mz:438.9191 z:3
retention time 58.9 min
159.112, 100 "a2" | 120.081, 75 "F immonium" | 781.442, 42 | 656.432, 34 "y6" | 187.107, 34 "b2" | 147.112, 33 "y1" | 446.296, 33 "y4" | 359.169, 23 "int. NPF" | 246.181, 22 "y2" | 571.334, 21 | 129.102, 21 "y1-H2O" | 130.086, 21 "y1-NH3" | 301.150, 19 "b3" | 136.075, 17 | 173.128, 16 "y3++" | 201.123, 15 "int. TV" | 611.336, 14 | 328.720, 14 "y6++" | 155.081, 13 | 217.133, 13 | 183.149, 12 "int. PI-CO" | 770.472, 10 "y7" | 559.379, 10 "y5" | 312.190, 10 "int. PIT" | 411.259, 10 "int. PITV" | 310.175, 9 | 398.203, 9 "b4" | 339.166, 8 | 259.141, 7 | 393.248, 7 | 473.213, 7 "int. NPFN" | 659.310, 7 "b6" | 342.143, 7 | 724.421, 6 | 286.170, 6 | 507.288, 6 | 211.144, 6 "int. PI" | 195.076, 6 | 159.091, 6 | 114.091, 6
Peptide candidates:
#1 SVNPFNPITVVK, probability 99%
Molecular formula: C61H99N15O17
Mass error: +0.9 ppm
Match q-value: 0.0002
Source protein: Gelsolin-like protein 1 (LOC116300251, A0A6P8IEX9)
Neutral mass: 1313.735 Da

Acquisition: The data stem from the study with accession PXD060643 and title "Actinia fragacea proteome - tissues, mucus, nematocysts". Species sampled: Actinia fragacea. Experimental condition: material: nematocysts; extract: SDT buffer protein extract, trypsin digest. Cleavage enzyme: trypsin. Recorded on Q Exactive HF.